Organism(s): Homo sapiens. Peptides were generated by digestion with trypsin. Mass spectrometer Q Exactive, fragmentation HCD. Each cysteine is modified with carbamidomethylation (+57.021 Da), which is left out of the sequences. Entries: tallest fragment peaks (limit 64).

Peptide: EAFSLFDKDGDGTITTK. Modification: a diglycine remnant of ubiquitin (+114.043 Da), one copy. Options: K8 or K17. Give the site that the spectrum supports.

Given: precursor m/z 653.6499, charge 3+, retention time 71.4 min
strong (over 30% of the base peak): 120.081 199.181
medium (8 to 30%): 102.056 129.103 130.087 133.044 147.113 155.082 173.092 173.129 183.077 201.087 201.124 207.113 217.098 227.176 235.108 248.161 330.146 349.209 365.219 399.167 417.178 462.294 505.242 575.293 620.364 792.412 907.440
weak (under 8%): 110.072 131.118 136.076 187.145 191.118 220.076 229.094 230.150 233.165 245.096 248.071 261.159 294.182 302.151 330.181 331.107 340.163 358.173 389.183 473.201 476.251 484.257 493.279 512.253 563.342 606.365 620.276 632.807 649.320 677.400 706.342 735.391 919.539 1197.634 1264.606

The peptide is EAFSLFDK[GG]DGDGTITTK, with the modification on K8. The fragment evidence, y1 at 147.113, y3 at 349.209 and y8 at 792.412, agrees with K8 but not with K17.

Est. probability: 99%
Labelled peaks: 102.06 -> a1, 120.08 -> immonium F, 129.10 -> y1-H2O, 130.09 -> y1-NH3, 147.11 -> y1, 173.09 -> a2, 173.13 -> internal SL-CO, 183.08 -> b2-H2O, 201.09 -> b2, 201.12 -> internal SL, 207.11 -> internal FS-CO, 217.10 -> internal FS-H2O, 230.15 -> y2-H2O, 233.17 -> internal LF-CO, 235.11 -> internal FS, 248.16 -> y2, 261.16 -> internal LF, 330.15 -> b3-H2O, 330.18 -> internal DK[GG]-CO, 349.21 -> y3, 358.17 -> internal DK[GG], 417.18 -> b4-H2O, 462.29 -> y4, 473.20 -> internal DK[GG]D, 505.24 -> internal FDK[GG], 563.34 -> y5, 575.29 -> y10²⁺, 620.36 -> y6, 632.81 -> y11²⁺, 706.34 -> y12²⁺, 735.39 -> y7, 792.41 -> y8, 907.44 -> y9, 1264.61 -> y11